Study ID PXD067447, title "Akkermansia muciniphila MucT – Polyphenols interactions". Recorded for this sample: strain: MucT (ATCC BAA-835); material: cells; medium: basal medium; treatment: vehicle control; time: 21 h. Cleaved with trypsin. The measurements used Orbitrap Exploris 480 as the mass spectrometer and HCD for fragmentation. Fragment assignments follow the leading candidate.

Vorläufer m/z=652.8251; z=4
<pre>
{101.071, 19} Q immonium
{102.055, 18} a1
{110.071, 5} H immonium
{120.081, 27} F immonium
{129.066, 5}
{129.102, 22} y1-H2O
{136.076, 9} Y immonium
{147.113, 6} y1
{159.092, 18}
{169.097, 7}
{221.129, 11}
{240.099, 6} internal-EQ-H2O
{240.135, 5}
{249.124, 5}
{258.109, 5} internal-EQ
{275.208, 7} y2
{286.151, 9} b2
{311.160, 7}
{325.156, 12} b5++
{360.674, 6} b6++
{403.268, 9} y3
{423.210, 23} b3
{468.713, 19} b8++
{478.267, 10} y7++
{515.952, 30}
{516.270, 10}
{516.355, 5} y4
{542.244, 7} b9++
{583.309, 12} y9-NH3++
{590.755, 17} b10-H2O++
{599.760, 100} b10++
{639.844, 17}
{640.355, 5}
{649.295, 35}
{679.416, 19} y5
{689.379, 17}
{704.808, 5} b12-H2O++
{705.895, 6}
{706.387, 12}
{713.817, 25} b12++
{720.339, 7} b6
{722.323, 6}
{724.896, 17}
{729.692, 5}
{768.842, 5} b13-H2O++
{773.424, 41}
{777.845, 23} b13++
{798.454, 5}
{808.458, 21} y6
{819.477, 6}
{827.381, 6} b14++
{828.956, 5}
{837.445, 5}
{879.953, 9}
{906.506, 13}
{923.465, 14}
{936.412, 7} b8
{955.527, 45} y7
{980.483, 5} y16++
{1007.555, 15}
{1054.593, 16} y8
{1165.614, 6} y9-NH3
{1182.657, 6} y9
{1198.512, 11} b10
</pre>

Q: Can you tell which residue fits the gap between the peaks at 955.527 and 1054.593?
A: They sit 99.066 apart, and that matches valine (V) (residue mass 99.068).

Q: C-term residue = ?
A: It is lysine (K).

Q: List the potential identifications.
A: ERHPEATDFDVEQVFEYIQKK (prob. 0.99)

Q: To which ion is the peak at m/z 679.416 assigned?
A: Ion y5 is the peak at m/z 679.416: the last 5 residues (YIQKK), charge 1+.

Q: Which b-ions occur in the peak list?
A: b2, b3, b5, b6, b8, b9, b10, b12, b13 and b14.

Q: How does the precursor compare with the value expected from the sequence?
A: The calculated m/z equals 652.8224; accordingly, the error equals +4.1 ppm.

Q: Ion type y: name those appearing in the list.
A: y1, y2, y3, y4, y5, y6, y7, y8, y9 and y16.